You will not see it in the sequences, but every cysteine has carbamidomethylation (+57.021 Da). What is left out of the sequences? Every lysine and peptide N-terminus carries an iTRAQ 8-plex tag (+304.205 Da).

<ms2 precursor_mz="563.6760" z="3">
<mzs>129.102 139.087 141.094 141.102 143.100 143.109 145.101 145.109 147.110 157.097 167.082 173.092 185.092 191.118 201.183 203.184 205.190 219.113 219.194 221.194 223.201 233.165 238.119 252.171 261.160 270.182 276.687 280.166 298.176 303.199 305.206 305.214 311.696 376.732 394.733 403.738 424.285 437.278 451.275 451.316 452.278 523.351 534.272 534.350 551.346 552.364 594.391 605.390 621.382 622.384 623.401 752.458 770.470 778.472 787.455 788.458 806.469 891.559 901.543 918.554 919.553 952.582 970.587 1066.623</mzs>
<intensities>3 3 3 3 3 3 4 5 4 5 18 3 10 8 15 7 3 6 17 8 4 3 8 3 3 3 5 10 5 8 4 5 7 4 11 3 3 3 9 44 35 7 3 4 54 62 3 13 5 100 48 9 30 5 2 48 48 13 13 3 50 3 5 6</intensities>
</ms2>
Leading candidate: FVAPSLFATK
Estimated probability: 99%
Modified residues: only the fixed ones
Chemical formula: C67[13C]14H129N17[15N]2O19
Calculated monoisotopic mass: 1688.0123 Da
Mass error: -3.6 ppm
Order taken from the database: none
Explained peaks: 157.097 = internal PS-CO, 167.082 = internal PS-H2O, 173.092 = internal AT, 185.092 = internal PS, 191.118 = internal FA-CO, 219.113 = internal FA, 233.165 = internal LF-CO, 261.160 = internal LF, 276.687 = y2^2, 280.166 = internal PSL-H2O, 298.176 = internal PSL, 303.199 = y3-H2O^2, 305.214 = cleaved tag, 376.732 = y4-H2O^2, 424.285 = a1, 451.316 = y1, 452.278 = b1, 523.351 = a2, 534.350 = y2-H2O, 551.346 = b2, 552.364 = y2, 594.391 = a3, 605.390 = y3-H2O, 622.384 = b3, 623.401 = y3, 752.458 = y4-H2O, 770.470 = y4, 778.472 = a5, 788.458 = b5-H2O, 806.469 = b5, 891.559 = a6, 901.543 = b6-H2O, 919.553 = b6, 952.582 = y6-H2O, 970.587 = y6, 1066.623 = b7

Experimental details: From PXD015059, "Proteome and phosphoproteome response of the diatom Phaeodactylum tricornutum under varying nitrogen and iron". The analysed material came from Phaeodactylum tricornutum. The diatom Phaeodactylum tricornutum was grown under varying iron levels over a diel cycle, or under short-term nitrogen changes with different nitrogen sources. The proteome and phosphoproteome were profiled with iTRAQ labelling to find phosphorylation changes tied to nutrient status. Sample details: material: cells; fraction: fraction 2. Recorded on LTQ Orbitrap Velos.